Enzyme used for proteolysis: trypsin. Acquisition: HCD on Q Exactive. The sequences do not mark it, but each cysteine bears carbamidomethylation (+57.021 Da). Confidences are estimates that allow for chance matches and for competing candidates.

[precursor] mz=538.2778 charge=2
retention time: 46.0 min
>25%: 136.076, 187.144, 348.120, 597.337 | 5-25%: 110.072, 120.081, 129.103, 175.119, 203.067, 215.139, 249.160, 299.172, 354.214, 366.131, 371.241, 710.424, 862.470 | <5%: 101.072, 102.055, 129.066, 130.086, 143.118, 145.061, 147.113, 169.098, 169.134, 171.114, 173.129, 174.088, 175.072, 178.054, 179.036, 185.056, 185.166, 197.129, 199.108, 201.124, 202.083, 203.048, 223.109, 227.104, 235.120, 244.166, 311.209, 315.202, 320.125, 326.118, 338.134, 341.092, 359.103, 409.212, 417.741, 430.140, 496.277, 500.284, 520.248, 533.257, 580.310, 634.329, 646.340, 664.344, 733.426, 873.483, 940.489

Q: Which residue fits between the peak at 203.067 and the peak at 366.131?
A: Delta = 163.064; match: tyrosine (Y) (residue mass 163.063).

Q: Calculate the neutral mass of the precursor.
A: 1074.541 Da; that is (m/z − 1.00728) times 2.

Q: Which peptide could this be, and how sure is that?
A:
* DSYIPEPVR | 99%

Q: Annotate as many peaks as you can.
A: imm. Y (136.076), y5+ (597.337), b3-H2O+ (348.120), y3+ (371.241), b3+ (366.131), y1+ (175.119), y5++ (299.172), y6+ (710.424), b2+ (203.067), y3-NH3+ (354.214), internal PV (197.129), internal PV-CO (169.134), a2+ (175.072), internal PE (227.104), a3+ (338.134), b2-H2O+ (185.056), y5-NH3+ (580.310), y7+ (873.483), y4+ (500.284), imm. E (102.055), internal PE-CO (199.108)

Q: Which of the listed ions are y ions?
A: y1, y3, y4, y5, y6 and y7.

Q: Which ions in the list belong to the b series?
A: b2 and b3.

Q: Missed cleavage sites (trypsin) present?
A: Zero.

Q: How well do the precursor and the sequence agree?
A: The error is +6.0 ppm, given a calculated m/z of 538.2746.